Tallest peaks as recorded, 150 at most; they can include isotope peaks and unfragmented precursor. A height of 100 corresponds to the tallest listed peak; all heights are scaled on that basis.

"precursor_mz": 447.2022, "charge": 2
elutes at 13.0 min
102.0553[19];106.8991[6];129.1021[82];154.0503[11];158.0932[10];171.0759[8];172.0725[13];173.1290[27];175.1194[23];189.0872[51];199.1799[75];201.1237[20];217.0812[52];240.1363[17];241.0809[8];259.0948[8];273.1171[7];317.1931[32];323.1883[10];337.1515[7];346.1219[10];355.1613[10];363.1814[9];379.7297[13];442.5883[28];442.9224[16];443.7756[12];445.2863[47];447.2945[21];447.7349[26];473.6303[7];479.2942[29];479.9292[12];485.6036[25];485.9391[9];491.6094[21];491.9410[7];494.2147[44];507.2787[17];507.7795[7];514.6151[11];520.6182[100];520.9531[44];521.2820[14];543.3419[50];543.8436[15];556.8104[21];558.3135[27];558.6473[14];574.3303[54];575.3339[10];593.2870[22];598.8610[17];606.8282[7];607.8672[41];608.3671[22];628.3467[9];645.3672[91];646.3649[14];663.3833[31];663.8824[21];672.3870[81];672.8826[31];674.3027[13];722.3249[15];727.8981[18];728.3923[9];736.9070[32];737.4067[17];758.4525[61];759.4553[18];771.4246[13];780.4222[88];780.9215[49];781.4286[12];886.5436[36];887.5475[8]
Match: GNEVMMGR
Confidence: probable, 90%
Modified residues: none; Theoretical neutral mass: 892.3895 Da; Bond coverage: 5 of 7; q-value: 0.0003; From protein: ATP-dependent DNA helicase RecQ (Amuc_1710, B2UMH2); Location: 599-606; Precursor neutral mass: 892.390 Da; Residues the ladder does not order: G1-N2, M6-G7
Peak assignments:
  102.0553 imm(E)
  158.0932 y1-NH3
  172.0725 b2
  175.1194 y1
  273.1171 a3
  363.1814 y3
  494.2147 y4
  593.2870 y5
  722.3249 y6
Looks chimeric with: ILSEEEKAKLAEKAAR (4+, m/z 447.26): y3 317.1931, y4 445.2863, y5 574.3303, y6 645.3672, y7 758.4525, y8 886.5436

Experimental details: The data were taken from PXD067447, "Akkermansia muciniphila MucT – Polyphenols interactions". Origin (species): Akkermansia muciniphila ATCC BAA-835. Recorded for this sample: strain: MucT (ATCC BAA-835); material: cells; medium: basal medium; treatment: vehicle control; time: 21 h. Cleavage enzyme: trypsin. Tandem mass spectra were obtained on Orbitrap Exploris 480 by means of HCD fragmentation.